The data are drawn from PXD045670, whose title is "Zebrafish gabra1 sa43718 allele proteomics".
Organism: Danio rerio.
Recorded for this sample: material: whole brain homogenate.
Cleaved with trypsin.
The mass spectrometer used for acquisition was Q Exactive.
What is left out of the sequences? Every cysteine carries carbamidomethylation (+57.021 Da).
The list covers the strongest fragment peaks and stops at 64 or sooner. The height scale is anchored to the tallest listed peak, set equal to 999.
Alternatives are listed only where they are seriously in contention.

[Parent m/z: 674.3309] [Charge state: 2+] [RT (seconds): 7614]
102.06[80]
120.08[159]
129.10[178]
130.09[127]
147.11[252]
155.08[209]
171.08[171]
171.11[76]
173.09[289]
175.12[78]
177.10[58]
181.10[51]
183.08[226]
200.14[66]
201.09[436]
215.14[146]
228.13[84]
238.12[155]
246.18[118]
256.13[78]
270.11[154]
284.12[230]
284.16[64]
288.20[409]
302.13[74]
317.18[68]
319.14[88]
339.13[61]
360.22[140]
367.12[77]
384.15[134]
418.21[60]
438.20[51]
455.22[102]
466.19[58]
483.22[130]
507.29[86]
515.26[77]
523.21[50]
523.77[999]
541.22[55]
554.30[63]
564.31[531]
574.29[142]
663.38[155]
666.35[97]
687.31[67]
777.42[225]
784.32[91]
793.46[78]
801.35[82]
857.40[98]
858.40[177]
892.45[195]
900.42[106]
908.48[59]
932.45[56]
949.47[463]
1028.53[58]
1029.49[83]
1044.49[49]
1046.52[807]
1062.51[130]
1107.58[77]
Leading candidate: EATPGDNVGFNVK
Posterior probability: 0.99
Close rivals: none in contention
Chemical formula: C58H90N16O21 | Theoretical neutral mass: 1346.6466 Da | Precursor error: +0.4 ppm | Explained intensity: 71% | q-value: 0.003 | From protein: Elongation factor 1-alpha (eef1a, Q92005) | Residues: 301-313 | Protein's organism: Danio rerio | Precursor neutral mass: 1346.647 Da
Fragment assignments: a1 = 102.06; Imm-F = 120.08; y1-H2O = 129.10; y1-NH3 = 130.09; y1 = 147.11; internal PG = 155.08; a2 = 173.09; b2-H2O = 183.08; b2 = 201.09; internal TPG-H2O = 238.12; y2 = 246.18; internal TPG = 256.13; internal PGD = 270.11; b3-H2O = 284.12; b3 = 302.13; internal GFN = 319.14; y3 = 360.22; internal PGDN = 384.15; internal NVGF = 418.21; b5-H2O = 438.20; internal PGDNV = 483.22; y4 = 507.29; y10-NH3++ = 515.26; y10++ = 523.77; y5 = 564.31; y11++ = 574.29; y6 = 663.38; y7 = 777.42; y8 = 892.45; y9-NH3 = 932.45; y9 = 949.47; y10-NH3 = 1029.49; y10 = 1046.52